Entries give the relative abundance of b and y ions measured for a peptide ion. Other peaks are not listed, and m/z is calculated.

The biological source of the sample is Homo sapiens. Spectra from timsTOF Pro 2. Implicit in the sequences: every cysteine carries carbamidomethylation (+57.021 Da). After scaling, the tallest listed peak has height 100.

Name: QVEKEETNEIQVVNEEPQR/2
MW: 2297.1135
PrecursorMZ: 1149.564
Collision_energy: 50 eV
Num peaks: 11
400.230 100 y3
485.272 92 b4
529.273 54 y4
614.314 29 b5
743.357 7 b6
772.358 29 y6
871.427 37 y7
970.495 33 y8
1087.490 35 b9
1098.554 27 y9
1427.701 28 b12

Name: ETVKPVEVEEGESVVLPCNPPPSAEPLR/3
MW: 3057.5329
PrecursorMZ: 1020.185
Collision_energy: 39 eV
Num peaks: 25
385.256 99 y3
482.267 73 y9(2+)
599.304 76 b11(2+)
654.382 38 b6
667.830 100 y12(2+)
672.367 36 y6
707.341 69 b13(2+)
724.372 48 y13(2+)
756.875 35 b14(2+)
773.906 33 y14(2+)
806.409 40 b15(2+)
823.440 54 y15(2+)
862.951 35 b16(2+)
866.473 64 y8
911.478 60 b17(2+)
963.526 43 y9
991.493 48 b18(2+)
1011.536 48 b9
1048.514 83 b19(2+)
1197.600 31 b11
1334.652 40 y12
1337.649 45 b25(2+)
1442.718 66 b27(2+)
1447.736 38 y13
1611.811 15 b15

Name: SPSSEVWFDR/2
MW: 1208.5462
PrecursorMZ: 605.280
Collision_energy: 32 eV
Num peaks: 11
359.156 61 b4
437.214 98 y3
587.267 55 b6
623.294 59 y4
722.362 86 y5
773.346 62 b7
851.405 96 y6
938.437 31 y7
1025.469 100 y8
1035.442 38 b9
1122.521 38 y9

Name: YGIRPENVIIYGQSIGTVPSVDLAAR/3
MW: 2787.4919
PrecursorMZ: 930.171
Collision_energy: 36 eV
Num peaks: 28
464.267 73 y9(2+)
465.246 62 b8(2+)
490.277 86 b4
543.301 73 y11(2+)
578.330 38 b10(2+)
599.843 38 y12(2+)
644.373 67 y6
659.861 76 b11(2+)
688.372 36 b12(2+)
716.373 79 b6
735.899 48 y15(2+)
752.401 72 b13(2+)
795.917 48 b14(2+)
828.457 40 y8
852.459 37 b15(2+)
873.973 43 y17(2+)
880.970 52 b16(2+)
927.526 66 y9
929.484 45 b8
930.515 100 y18(2+)
931.494 45 b17(2+)
1028.573 66 y10
1029.555 25 b19(2+)
1042.568 65 b9
1085.595 60 y11
1155.652 43 b10
1198.679 28 y12
1285.711 80 y13

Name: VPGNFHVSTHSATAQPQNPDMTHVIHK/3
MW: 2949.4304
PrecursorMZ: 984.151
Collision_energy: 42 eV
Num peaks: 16
470.238 47 b9(2+)
515.261 43 b5
633.383 38 y5
668.326 32 b13(2+)
708.856 71 y12(2+)
751.389 12 b7
767.873 100 b15(2+)
772.886 39 y13(2+)
937.963 30 y17(2+)
980.498 20 y8
1076.527 19 b10
1077.551 20 y9
1159.535 34 b22(2+)
1334.140 21 b25(2+)
1406.681 33 b14
1416.705 19 y12

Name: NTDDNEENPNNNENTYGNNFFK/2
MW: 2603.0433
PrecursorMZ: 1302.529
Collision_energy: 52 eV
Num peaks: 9
560.195 70 b5
669.336 100 y5
689.237 39 b6
726.357 73 y6
818.280 43 b7
889.420 71 y7
932.323 37 b8
990.468 67 y8
1104.511 45 y9

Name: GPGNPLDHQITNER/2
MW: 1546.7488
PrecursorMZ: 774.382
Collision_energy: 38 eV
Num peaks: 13
326.146 64 b4
418.204 20 y3
519.252 54 y4
632.336 81 y5
651.310 85 b7
760.395 41 y6
788.369 43 b8
897.454 83 y7
916.427 48 b9
1012.481 98 y8
1029.511 61 b10
1222.617 76 y10
1393.682 100 y12

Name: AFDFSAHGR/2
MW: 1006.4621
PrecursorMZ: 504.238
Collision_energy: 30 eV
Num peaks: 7
334.140 100 b3
369.199 58 y3
440.236 16 y4
527.268 63 y5
674.337 26 y6
789.364 66 y7
936.432 73 y8

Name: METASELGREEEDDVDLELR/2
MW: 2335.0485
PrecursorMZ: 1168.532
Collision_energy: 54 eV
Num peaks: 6
530.330 92 y4
744.425 40 y6
859.452 60 y7
974.479 100 y8
1232.564 84 y10
1361.607 62 y11

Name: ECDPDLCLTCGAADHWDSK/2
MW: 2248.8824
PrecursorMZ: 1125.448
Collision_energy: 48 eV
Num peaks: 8
672.310 83 y5
730.271 60 b6
787.337 88 y6
858.374 58 y7
929.411 64 y8
986.433 41 y9
1146.463 100 y10
1247.511 45 y11